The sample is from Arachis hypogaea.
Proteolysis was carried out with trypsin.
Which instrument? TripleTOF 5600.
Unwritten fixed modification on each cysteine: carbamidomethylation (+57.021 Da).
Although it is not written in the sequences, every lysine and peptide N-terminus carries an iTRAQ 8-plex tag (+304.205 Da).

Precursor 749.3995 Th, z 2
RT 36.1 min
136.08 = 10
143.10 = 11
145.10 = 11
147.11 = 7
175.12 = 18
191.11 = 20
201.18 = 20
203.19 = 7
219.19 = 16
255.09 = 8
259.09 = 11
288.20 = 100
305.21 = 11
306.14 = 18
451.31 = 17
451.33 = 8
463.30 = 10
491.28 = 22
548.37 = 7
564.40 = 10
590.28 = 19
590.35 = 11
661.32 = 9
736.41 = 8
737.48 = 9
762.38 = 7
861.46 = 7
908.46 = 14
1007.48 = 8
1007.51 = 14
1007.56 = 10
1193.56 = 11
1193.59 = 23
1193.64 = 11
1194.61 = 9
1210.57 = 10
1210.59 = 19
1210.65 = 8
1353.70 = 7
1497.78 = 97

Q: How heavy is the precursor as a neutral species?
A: 1496.784 Da, which is the difference m/z − 1.00728 multiplied by 2.

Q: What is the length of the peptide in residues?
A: Its length is 10 residues.

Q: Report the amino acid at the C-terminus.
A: Arginine, symbol R.

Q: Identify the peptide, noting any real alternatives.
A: WVGDVYADIR
Probability correct: 0.99

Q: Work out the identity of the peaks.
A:
Imm-Y: 136.08
y1: 175.12
y2: 288.20
cleaved tag: 305.21
a1: 463.30
b1: 491.28
b2: 590.35
y6: 736.41
b5: 861.46
y8: 908.46
y9: 1007.51
b8: 1210.59

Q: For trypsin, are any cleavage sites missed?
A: None.

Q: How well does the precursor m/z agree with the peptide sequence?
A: m/z calculated: 749.4038. Resulting error: -5.7 ppm.